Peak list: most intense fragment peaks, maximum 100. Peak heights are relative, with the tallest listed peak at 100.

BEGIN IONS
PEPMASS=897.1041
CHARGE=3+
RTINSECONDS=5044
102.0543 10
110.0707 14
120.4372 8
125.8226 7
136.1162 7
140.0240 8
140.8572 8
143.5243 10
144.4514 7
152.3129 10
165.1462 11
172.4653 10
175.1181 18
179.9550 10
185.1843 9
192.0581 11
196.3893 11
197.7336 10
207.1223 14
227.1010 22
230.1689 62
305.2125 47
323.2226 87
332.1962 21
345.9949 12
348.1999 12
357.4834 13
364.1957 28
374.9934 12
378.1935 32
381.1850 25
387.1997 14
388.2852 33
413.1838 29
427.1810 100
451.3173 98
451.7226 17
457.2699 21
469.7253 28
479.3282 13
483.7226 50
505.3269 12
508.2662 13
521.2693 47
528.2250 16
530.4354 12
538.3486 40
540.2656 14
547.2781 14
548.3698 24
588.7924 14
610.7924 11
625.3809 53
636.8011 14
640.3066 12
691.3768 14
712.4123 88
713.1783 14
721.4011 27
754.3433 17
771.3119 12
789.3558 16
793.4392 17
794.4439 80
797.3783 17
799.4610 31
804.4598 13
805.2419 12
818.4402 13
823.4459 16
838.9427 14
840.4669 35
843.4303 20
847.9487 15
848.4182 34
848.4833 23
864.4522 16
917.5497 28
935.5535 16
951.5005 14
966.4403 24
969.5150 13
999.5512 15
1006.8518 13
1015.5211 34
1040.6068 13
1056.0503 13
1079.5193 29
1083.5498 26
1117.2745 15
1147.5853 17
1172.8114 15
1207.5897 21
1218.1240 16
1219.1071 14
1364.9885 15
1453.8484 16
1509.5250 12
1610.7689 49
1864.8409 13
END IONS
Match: (+304.21)-M(+15.99)S(+79.97)PHLLPESDVNEQSSSK(+304.21), 0.99
PTMs: a TMTpro tag on the N-terminus, oxidation on M1, phosphorylation on S2 and a TMTpro tag on K18; Calculated mass: 2688.2963 Da; Precursor error: -2.2 ppm; Explained intensity: 42%; Bond coverage: 12 of 17; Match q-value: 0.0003; Observed mass: 2688.290 Da
Fragment ions:
451.3173	y1
538.3486	y2
625.3809	y3
712.4123	y4
840.4669	y5
969.5150	y6
1083.5498	y7
1610.7689	y12
427.1810	b4²⁺
966.4403	b5
483.7226	b5²⁺
1079.5193	b6
540.2656	b6²⁺
588.7924	b7²⁺
754.3433	b10²⁺
348.1999	y4-NH3²⁺
823.4459	y5-NH3
951.5005	y6-H2O
797.3783	y12-NH3²⁺
521.2693	b2-H3PO4
789.3558	b4-CH4SO
378.1935	b4-H3PO4²⁺
1015.5211	b6-CH4SO
864.4522	precursor-H3PO4³⁺
528.2250	internal PESDV
102.0543	imm E
110.0707	imm H
305.2125	tag ion

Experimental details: Recorded for this sample: fraction: 6. Digestion was done with trypsin. The fragmentation method was HCD.